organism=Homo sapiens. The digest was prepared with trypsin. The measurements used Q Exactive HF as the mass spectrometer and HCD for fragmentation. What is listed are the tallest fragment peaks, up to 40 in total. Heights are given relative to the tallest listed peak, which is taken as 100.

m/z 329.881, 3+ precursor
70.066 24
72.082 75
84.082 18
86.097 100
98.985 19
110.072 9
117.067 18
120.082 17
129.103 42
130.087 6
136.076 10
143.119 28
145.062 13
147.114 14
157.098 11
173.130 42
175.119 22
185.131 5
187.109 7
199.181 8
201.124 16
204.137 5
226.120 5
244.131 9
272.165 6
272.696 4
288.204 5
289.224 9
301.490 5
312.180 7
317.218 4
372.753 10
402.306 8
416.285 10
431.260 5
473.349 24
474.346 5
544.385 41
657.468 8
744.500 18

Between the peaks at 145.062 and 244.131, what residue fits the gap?
The gap is 99.069, which matches valine (V), residue mass 99.068.

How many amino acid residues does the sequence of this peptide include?
10 residues long.

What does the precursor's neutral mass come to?
986.621 Da, where the mass equals 3 times (m/z − 1.00728).

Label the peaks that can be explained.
{"147.11": "y1 +K", "289.22": "y2 +K[Methyl]", "402.31": "y3 +L", "473.35": "y4 +A", "544.39": "y5 +A", "272.70": "y5(2+)", "657.47": "y6 +L", "744.50": "y7 +S", "372.75": "y7(2+)", "145.06": "b2 +SG", "244.13": "b3 +V", "129.10": "y1-H2O", "130.09": "y1-NH3", "226.12": "b3-H2O", "117.07": "a2", "157.10": "internal GV", "173.13": "internal SL-CO", "185.13": "internal LA", "187.11": "internal VS", "201.12": "internal SL", "72.08": "imm V", "84.08": "imm K-NH3", "86.10": "imm L/I"}

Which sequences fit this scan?
SGVSLAALK[Methyl]K (confidence 90%)